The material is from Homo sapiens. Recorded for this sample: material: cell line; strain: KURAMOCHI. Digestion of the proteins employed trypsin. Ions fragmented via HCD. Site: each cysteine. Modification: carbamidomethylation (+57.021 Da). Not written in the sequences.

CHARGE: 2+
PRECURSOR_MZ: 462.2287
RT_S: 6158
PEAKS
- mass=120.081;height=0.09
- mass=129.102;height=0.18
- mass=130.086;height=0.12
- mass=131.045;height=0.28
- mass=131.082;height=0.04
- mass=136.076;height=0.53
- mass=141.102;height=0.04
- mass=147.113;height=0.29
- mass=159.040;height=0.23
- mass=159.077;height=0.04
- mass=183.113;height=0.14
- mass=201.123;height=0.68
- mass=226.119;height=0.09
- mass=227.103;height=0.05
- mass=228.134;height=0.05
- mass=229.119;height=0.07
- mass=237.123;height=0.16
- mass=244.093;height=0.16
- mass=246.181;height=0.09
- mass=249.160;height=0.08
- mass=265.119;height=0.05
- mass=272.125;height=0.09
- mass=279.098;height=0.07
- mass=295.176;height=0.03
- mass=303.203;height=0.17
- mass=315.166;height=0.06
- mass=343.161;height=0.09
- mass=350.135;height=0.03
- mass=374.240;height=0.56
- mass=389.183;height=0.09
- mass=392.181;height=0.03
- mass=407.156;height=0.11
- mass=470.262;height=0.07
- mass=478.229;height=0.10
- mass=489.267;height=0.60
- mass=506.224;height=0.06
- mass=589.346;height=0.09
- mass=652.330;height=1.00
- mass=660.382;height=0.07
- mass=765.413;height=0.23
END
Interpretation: [Carbamyl]-DLYDAGVK, near certain
Mods: carbamylation on the N-terminus | Chemical formula: C40H62N10O15 | Explained intensity: 70% | Bonds covered: 7 of 7 | Neutral mass: 922.443 Da | Residues whose order the peaks leave open: none
Explained peaks:
ion	m/z
y1-H2O	129.102
y1-NH3	130.086
a1	131.045
imm Y	136.076
y1	147.113
b1	159.040
internal AGV	228.134
internal DAG	244.093
y2	246.181
b2	272.125
internal YD	279.098
y3	303.203
internal DAGV	343.161
internal YDA	350.135
y4	374.240
internal LYD	392.181
internal YDAG	407.156
y5	489.267
y6	652.330
y7	765.413